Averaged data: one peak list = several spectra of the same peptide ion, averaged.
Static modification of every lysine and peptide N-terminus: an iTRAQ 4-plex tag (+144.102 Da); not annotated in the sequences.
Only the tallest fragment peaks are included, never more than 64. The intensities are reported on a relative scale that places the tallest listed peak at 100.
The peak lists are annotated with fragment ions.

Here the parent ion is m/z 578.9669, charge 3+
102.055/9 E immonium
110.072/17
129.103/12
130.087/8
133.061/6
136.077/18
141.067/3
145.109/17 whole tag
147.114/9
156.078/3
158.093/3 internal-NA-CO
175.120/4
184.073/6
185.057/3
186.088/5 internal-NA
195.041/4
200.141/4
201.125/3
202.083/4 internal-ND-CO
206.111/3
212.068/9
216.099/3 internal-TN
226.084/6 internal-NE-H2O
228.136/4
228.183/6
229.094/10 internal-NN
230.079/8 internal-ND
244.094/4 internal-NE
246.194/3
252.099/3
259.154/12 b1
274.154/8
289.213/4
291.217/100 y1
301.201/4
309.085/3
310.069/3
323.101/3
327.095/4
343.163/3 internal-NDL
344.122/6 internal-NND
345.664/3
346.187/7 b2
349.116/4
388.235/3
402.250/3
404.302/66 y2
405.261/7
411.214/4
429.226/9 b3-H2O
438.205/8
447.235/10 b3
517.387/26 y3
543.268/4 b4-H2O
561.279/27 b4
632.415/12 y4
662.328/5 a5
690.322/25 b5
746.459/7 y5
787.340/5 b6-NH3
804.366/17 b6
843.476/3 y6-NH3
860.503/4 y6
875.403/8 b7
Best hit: NSTNENANNDLLK (0.99)
Modifications: only the fixed ones; Molecular formula: C65[13C]6H119N21[15N]2O27; Monoisotopic mass: 1733.8788 Da; Intensity explained: 69%; Cleavages seen: 12 of 12; Order taken from the database: none

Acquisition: Derived from Plasmodium falciparum. Which fragmentation method? HCD.